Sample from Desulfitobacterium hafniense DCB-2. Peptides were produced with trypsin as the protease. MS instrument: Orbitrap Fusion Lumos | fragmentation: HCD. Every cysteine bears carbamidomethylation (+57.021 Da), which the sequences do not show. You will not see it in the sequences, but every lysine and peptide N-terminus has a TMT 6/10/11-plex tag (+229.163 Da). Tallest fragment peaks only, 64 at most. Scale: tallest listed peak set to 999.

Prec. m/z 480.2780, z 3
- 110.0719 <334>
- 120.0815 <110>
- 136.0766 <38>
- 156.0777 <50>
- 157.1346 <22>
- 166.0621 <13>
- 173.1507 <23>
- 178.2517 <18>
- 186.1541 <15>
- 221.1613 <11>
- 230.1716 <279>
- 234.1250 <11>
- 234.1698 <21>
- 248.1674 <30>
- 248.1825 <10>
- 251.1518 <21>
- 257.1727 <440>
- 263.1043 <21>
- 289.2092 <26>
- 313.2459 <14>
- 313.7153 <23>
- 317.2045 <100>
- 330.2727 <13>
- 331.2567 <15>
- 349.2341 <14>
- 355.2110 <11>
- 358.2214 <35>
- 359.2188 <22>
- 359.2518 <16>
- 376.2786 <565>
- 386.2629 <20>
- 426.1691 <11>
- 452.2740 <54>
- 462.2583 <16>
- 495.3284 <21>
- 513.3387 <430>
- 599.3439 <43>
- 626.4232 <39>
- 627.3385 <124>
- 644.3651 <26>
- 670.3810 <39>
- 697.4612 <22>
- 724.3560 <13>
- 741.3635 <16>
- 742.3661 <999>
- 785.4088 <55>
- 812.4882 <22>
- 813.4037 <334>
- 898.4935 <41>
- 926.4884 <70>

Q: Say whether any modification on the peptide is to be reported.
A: The answer is no.

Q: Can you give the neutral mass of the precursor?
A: 1437.812 Da, the result of (m/z minus 1.00728) times 3.

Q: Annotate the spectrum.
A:
m/z 376.2786: y1 +K
m/z 513.3387: y2 +H
m/z 257.1727: y2(2+)
m/z 626.4232: y3 +L
m/z 313.7153: y3(2+)
m/z 697.4612: y4 +A
m/z 349.2341: y4(2+)
m/z 812.4882: y5 +D
m/z 317.2045: b1 +S
m/z 627.3385: b3 +YF
m/z 742.3661: b4 +D
m/z 813.4037: b5 +A
m/z 926.4884: b6 +L
m/z 359.2518: y1-17
m/z 495.3284: y2-18
m/z 462.2583: b2-18
m/z 724.3560: b4-18
m/z 289.2092: a1
m/z 452.2740: a2
m/z 599.3439: a3
m/z 785.4088: a5
m/z 898.4935: a6
m/z 251.1518: int LH
m/z 263.1043: int FD
m/z 426.1691: int YFD
m/z 110.0719: imm(H)
m/z 120.0815: imm(F)
m/z 136.0766: imm(Y)
m/z 230.1716: intact tag

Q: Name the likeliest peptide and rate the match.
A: {"SYFDALHK": "99%"}

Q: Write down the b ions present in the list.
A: b1, b3, b4, b5 and b6.